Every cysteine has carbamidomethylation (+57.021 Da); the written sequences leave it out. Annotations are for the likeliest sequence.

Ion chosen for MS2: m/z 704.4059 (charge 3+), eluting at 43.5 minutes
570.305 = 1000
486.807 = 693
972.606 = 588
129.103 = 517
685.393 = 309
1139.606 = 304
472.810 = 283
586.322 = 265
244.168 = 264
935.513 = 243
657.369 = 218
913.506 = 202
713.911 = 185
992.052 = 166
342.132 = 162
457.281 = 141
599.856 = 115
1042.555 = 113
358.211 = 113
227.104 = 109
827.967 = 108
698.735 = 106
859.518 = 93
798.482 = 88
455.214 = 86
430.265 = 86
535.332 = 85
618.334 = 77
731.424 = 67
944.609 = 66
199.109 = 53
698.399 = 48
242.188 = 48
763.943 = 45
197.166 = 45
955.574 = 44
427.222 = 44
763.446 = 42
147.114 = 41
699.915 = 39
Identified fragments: 147.114 y1 +K; 244.168 y2 +P; 358.211 y3 +N; 457.281 y4 +V; 586.322 y5 +E; 685.393 y6 +V; 798.482 y7 +L; 913.506 y8 +D; 1042.555 y9 +E; 1139.606 y10 +P; 570.305 y10^2; 935.513 y17^2; 992.052 y18^2 +I; 242.188 b2 +KI; 859.518 b8; 430.265 b8^2; 972.606 b9 +L; 486.807 b9^2; 535.332 b10^2 +P; 599.856 b11^2 +E; 657.369 b12^2 +D; 713.911 b13^2 +L; 763.446 b14^2 +V; 827.967 b15^2 +E; 129.103 y1-18; 618.334 y11-17^2; 955.574 b9-17; 944.609 a9; 698.399 precursor-18^3; 698.735 precursor-17^3; 199.109 internal PE-28; 227.104 internal PE; 342.132 internal PED; 455.214 internal LPED; 763.943 b14^2 13C
Peptide matches:
- KIGARVYALPEDLVEVNPK [very strong, 99%]
Elemental formula: C96H159N25O28
Mass error: +8.2 ppm
Protein's organism: Homo sapiens
Observed mass: 2110.196 Da
Order not shown by the fragments: G3-A8

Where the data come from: The sample was obtained from Homo sapiens. Peptides were generated by digestion with trypsin. For these spectra the fragmentation method was HCD.